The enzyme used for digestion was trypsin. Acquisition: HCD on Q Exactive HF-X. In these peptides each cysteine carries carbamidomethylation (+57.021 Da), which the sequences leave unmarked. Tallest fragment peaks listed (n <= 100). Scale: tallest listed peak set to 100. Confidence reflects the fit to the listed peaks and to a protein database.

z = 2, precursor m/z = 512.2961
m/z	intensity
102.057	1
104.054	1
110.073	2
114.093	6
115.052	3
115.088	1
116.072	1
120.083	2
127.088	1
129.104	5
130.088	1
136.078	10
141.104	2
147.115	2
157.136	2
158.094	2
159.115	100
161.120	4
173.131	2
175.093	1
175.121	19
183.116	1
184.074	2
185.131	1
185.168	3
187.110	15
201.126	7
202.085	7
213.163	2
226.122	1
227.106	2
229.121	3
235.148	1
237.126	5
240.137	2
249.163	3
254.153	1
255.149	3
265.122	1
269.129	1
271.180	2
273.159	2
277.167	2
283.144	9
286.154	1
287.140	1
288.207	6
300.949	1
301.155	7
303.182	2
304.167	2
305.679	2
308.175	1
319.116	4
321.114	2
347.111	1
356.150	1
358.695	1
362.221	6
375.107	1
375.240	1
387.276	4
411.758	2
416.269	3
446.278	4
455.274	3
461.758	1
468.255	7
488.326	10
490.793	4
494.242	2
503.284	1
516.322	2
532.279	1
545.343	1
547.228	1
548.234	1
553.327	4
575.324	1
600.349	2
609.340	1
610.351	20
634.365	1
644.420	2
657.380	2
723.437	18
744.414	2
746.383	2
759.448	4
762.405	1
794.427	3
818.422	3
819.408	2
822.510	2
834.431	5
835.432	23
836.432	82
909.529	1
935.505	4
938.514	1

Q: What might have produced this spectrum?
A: (carb)-ASVLGHIQR [0.85]

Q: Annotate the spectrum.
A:
110.07 H immonium
115.05 b1
158.09 y1-NH3
175.12 y1
184.07 b2-H2O
202.09 b2
273.16 a3
277.17 y4++
283.14 b3-H2O
286.15 y2-NH3
301.16 b3
303.18 y2
305.68 y5++
308.18 int(LGH)
362.22 y6++
411.76 y7++
416.27 y3
455.27 y8++
553.33 y4
610.35 y5
723.44 y6
822.51 y7

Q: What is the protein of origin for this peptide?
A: ATP-dependent 6-phosphofructokinase (pfkA, A0A1D2KC71, Brochothrix thermosphacta), residues 244 to 252.

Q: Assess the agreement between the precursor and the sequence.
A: The error is +15.1 ppm, given a calculated m/z of 512.2883.

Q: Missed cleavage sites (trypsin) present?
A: No.